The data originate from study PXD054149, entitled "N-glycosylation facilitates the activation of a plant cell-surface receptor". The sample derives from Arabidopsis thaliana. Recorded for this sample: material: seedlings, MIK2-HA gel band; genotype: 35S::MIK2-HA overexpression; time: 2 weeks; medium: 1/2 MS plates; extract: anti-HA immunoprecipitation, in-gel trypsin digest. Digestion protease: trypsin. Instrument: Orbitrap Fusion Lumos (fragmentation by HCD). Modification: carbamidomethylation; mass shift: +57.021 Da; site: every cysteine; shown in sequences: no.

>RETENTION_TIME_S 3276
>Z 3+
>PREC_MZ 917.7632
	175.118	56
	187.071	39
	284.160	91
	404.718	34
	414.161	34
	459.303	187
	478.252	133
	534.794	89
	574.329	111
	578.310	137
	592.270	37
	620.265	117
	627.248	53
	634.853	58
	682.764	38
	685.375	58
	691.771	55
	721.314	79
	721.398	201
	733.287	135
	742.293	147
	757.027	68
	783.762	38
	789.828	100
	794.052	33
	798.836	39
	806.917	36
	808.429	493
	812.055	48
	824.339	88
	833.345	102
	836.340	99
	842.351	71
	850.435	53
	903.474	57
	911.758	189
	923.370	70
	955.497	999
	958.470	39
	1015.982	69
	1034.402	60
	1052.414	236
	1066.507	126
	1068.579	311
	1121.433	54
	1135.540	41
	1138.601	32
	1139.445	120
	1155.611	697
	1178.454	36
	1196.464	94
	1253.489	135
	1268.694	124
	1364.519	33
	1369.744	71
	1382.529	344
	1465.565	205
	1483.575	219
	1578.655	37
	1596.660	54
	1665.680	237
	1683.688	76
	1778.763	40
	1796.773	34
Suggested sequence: [Gln->pyro-Glu]-QIEEHTDSESGGETLSIFSFDGKVR (prob. 0.99)
Chemical formula: C118H179N31O45 | Monoisotopic mass: 2750.2671 Da | Error: +0.2 ppm | Matched intensity: 93% | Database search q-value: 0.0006
Ions assigned:
y1 175.118
y4 459.303
y5 574.329
y6 721.398
y7 808.429
y7++ 404.718
y8 955.497
y8++ 478.252
y9 1068.579
y9++ 534.794
y10 1155.611
y10++ 578.310
y11 1268.694
y11++ 634.853
y12 1369.744
y12++ 685.375
y15++ 806.917
y16++ 850.435
y18++ 958.470
y19++ 1015.982
y20++ 1066.507
b5 620.265
b6 721.314
b7 836.340
b8 923.370
b9 1052.414
b10 1139.445
b11 1196.464
b12 1253.489
b12++ 627.248
b13 1382.529
b13++ 691.771
b14 1483.575
b14++ 742.293
b15 1596.660
b15++ 798.836
b16 1683.688
b16++ 842.351
b17 1796.773
b9-H2O 1034.402
b10-H2O 1121.433
b11-H2O 1178.454
b13-H2O 1364.519
b13-H2O++ 682.764
b14-H2O 1465.565
b14-H2O++ 733.287
b15-H2O 1578.655
b15-H2O++ 789.828
b16-H2O 1665.680
b16-H2O++ 833.345
b17-H2O 1778.763
a5 592.270
prec-H2O+++ 911.758
GE internal 187.071